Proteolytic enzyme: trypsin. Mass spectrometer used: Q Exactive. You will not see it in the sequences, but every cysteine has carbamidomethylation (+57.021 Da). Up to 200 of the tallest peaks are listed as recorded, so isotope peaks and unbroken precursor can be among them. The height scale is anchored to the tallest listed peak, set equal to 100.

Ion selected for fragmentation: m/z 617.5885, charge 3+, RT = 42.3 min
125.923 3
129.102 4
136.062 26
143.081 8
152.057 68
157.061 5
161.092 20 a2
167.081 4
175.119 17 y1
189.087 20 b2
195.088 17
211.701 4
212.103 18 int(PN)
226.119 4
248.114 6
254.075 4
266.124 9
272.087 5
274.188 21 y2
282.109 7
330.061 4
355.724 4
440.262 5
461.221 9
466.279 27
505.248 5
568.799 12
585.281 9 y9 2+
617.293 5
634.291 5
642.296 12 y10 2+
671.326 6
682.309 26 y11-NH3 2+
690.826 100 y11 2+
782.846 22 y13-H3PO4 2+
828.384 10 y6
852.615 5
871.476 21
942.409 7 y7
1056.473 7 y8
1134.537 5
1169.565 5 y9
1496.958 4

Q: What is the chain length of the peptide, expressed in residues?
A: 15 residues.

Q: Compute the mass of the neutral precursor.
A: The neutral mass is 1849.744 Da, from (m/z − 1.00728) × 3.

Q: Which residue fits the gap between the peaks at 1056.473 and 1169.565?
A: For a gap of 113.092, the match is leucine or isoleucine (L/I), with residue mass 113.084.

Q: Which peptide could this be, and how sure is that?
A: TSS[Phospho]DPNLNNHCQEVR, probability 98%

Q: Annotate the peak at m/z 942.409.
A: The ion y7 gives the peak at m/z 942.409; it corresponds to the last 7 residues (NHCQEVR), charge 1+.